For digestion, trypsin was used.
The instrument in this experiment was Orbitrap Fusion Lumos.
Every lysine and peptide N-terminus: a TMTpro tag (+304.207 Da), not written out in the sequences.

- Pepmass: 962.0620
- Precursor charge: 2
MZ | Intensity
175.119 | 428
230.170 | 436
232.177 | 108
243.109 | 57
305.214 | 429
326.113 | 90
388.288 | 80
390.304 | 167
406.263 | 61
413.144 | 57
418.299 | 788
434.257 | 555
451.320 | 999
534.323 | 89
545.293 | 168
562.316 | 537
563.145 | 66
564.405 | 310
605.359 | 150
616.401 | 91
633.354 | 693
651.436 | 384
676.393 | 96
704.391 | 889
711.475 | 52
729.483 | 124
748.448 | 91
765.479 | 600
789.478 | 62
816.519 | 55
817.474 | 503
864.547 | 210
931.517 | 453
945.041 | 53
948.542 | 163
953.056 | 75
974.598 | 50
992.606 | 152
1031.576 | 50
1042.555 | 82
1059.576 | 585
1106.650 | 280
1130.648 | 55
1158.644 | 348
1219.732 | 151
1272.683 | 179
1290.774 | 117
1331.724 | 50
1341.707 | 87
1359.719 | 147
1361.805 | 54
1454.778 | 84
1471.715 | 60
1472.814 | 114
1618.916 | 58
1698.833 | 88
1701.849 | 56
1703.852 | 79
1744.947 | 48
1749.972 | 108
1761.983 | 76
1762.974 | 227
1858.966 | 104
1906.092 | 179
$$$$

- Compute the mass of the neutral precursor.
  1922.109 Da = 2 × (m/z − 1.00728).

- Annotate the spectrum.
  451.320 y1, 564.405 y2, 651.436 y3, 765.479 y4, 864.547 y5, 992.606 y6, 1106.650 y7, 1219.732 y8, 1290.774 y9, 1361.805 y10, 434.257 b1, 562.316 b2, 633.354 b3, 704.391 b4, 817.474 b5, 931.517 b6, 1059.576 b7, 1158.644 b8, 1272.683 b9, 1359.719 b10, 1472.814 b11, 748.448 y4-NH3, 974.598 y6-H2O, 545.293 b2-NH3, 1042.555 b7-NH3, 1341.707 b10-H2O, 406.263 a1, 534.323 a2, 605.359 a3, 676.393 a4, 789.478 a5, 1031.576 a7, 1130.648 a8, 1331.724 a10, 953.056 prec-H2O++, 243.109 NQ internal, 305.214 whole tag

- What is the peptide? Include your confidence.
  EQAALNQVNSIK, high, 99%

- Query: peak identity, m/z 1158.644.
  The signal at m/z 1158.644 corresponds to b8, namely the first 8 residues (EQAALNQV), charge 1+.